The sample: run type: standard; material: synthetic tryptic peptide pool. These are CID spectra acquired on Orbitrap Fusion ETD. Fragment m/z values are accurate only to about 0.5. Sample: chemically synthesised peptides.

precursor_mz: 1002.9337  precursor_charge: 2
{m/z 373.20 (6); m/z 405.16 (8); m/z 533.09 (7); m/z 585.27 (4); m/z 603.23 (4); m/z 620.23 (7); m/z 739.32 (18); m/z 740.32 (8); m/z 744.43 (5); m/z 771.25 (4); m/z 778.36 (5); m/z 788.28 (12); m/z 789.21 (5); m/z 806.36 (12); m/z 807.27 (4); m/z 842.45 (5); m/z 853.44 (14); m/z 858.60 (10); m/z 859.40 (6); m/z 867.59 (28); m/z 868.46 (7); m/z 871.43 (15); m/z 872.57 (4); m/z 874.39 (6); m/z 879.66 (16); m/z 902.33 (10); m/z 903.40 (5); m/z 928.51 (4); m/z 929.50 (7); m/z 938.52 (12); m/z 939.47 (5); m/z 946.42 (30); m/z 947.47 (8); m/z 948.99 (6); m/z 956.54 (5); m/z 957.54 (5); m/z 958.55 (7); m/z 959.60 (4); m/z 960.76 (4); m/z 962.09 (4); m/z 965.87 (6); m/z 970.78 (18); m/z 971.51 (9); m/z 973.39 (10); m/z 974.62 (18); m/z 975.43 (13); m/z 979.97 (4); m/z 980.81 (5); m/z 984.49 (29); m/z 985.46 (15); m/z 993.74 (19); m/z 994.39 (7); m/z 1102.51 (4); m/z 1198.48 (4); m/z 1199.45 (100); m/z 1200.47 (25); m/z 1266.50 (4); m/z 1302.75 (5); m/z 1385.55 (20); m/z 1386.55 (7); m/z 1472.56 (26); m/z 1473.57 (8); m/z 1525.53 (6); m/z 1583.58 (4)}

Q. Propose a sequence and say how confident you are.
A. C[Carbamidomethyl]PFQSWPEAYGSDFWK - 0.99

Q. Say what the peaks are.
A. 405.16 b3; 533.09 b4; 603.23 b5-NH3; 620.23 b5; 739.32 y6; 740.32 y6 isotope; 778.36 a6; 788.28 b6-H2O; 806.36 b6; 807.27 b6 isotope; 874.39 y14(2+); 902.33 y7; 973.39 y8; 993.74 precursor-H2O(2+); 1102.51 y9; 1199.45 y10; 1200.47 y10 isotope; 1266.50 b10; 1385.55 y11; 1386.55 y11 isotope; 1472.56 y12; 1473.57 y12 isotope; 1525.53 b13; 1583.58 y13-NH3